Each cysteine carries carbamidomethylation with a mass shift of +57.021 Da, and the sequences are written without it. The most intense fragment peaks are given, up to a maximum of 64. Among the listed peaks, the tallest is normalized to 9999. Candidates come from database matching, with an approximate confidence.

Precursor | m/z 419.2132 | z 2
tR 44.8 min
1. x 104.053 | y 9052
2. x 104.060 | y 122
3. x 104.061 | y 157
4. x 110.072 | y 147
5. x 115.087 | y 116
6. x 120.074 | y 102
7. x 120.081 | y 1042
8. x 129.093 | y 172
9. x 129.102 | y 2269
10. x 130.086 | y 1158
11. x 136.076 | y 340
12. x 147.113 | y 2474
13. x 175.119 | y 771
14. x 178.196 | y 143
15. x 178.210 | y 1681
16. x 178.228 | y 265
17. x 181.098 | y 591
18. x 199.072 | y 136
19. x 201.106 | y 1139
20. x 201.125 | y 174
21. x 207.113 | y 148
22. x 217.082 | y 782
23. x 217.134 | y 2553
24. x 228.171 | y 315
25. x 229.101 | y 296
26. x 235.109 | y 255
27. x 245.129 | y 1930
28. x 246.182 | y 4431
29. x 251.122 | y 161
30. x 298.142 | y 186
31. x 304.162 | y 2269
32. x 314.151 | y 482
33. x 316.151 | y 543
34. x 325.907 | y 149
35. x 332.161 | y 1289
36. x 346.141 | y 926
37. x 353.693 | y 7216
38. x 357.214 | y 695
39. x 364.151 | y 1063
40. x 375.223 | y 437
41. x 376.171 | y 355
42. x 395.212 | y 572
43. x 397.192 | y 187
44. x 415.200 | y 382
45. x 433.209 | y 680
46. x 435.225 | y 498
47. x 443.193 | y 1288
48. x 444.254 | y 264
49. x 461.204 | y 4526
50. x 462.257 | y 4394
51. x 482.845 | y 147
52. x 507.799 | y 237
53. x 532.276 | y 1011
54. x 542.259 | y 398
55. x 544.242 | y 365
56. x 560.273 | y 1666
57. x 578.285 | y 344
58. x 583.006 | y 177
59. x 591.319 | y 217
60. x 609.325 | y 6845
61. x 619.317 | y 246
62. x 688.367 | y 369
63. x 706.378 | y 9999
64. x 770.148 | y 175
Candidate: MPFSEVK [99%]
Modified residues: none; Bonds covered: 6 of 6; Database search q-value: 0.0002; Neutral mass: 836.412 Da; Stretches of unproven order: none
Marked peaks: 706.378: y6 | 104.053: imm. M | 353.693: y6^2 | 609.325: y5 | 461.204: int PFSE | 246.182: y2 | 462.257: y4 | 217.134: int PF-28 | 147.113: y1 | 129.102: y1-18 | 245.129: int PF | 560.273: int PFSEV | 332.161: int PFS | 130.086: y1-17 | 201.106: a2 | 364.151: int FSE | 120.081: imm. F | 346.141: int FSE-18 | 217.082: int SE | 357.214: y3-18 | 316.151: int SEV | 314.151: int PFS-18 | 375.223: y3 | 688.367: y6-18 | 376.171: b3 | 228.171: y2-18 | 229.101: b2 | 235.109: int FS | 591.319: y5-18 | 298.142: int SEV-18 | 207.113: int FS-28 | 199.072: int SE-18

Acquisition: This one is from Macaca mulatta. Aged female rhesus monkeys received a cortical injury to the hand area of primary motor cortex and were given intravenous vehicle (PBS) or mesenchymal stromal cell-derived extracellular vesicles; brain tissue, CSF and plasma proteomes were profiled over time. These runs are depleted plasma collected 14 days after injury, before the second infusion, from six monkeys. Sample details: material: depleted plasma; health: cortical injury of primary motor cortex; time: 14 days after injury (before second infusion). The protease used was trypsin. Mass spectrometer: Orbitrap Fusion Lumos. Fragmentation method: HCD.